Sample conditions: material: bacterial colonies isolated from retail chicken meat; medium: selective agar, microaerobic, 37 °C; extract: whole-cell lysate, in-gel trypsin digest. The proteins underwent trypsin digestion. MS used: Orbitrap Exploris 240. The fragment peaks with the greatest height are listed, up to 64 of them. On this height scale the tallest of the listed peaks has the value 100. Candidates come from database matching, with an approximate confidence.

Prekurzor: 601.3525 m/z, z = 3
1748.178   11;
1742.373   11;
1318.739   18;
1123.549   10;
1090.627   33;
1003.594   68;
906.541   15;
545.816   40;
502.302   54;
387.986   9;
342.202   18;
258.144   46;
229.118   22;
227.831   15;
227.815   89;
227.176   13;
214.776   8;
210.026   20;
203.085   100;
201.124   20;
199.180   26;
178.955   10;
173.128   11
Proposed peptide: SGILIDLSPTEFKLLR
ID confidence: 90%
Lower-ranked matches: -
Monoisotopic mass: 1801.0349 Da
Precursor error: +0.4 ppm
Explained intensity: 58%
Backbone bonds with an ion: 5 of 15
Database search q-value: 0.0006
Fragment annotation:
m/z 173.128: int LS-CO
m/z 199.180: int IL-CO
m/z 201.124: int LS
m/z 227.176: int IL
m/z 229.118: int ID
m/z 258.144: b3+
m/z 342.202: int LID
m/z 502.302: y8++
m/z 545.816: y9++
m/z 906.541: y7+
m/z 1003.594: y8+
m/z 1090.627: y9+
m/z 1318.739: y11+